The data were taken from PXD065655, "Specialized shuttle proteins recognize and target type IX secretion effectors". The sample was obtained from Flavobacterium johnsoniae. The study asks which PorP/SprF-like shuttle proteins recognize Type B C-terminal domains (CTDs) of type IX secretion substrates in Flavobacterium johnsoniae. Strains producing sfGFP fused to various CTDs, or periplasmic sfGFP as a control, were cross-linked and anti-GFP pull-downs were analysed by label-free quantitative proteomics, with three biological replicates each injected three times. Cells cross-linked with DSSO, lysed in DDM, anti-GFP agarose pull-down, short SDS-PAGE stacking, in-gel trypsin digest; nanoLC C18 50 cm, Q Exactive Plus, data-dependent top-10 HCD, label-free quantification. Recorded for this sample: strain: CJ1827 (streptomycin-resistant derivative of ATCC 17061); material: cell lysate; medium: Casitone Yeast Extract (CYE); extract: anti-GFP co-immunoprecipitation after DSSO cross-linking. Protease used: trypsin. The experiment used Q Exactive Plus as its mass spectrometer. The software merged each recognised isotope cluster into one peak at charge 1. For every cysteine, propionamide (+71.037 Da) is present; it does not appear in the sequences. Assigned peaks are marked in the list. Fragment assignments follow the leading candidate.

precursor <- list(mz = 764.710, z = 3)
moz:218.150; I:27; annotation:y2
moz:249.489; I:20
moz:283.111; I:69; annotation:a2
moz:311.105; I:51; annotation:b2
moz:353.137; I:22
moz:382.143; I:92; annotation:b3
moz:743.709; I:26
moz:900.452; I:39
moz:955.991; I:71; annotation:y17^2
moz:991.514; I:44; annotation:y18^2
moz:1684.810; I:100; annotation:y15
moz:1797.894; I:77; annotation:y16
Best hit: M[Oxidation]YALLEQSNERPPSAEEIAK
Match probability: 90%
Modifications: oxidation on M1; Chemical formula: C98H158N26O35S; Monoisotopic mass: 2291.1104 Da; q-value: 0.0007; Source protein: RNA polymerase primary sigma factor (rpoD, Q5ICN4)